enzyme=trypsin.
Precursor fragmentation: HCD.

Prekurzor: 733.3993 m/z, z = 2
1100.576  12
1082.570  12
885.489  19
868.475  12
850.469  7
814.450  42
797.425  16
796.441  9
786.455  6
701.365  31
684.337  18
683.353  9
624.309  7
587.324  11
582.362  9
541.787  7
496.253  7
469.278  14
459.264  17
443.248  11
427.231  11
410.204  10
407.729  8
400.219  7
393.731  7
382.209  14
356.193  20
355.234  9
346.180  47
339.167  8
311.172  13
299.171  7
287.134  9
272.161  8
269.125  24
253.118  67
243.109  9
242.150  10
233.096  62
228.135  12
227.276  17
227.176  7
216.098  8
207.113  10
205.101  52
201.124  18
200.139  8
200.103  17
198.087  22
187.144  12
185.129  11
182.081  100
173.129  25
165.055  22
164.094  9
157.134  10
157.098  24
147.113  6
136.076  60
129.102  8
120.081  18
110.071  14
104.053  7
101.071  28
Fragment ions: imm(Q) = 101.07, imm(M) = 104.05, imm(Y) = 136.08, IA-CO internal = 157.13, SI-CO internal = 173.13, y1 = 182.08, IA internal = 185.13, QS-H2O internal = 198.09, AQ internal = 200.10, NI-CO internal = 200.14, SI internal = 201.12, a2 = 205.10, QS internal = 216.10, LL internal = 227.18, NI internal = 228.14, b2 = 233.10, LQ internal = 242.15, QN internal = 243.11, y2 = 253.12, AQS-H2O internal = 269.13, SIA internal = 272.16, AQS internal = 287.13, NIA internal = 299.17, b3 = 346.18, LLQ internal = 355.23, LQN internal = 356.19, IAQS internal = 400.22, QNIA internal = 427.23, b4 = 459.26, LLQN internal = 469.28, b5 = 587.32, b6-H2O = 683.35, b6-NH3 = 684.34, b6 = 701.37, a7 = 786.46, b7-H2O = 796.44, b7-NH3 = 797.43, b7 = 814.45, b8 = 885.49, b10-H2O = 1082.57, b10 = 1100.58
Possible peptides:
#1 TMLLQNIAQSIAY (prob. 90%)
Modifications: none
Theoretical neutral mass: 1464.7647 Da
Error: +13.2 ppm
Explained intensity: 77%
Cleavages seen: 10 of 12
Specificity: one end was not made by the enzyme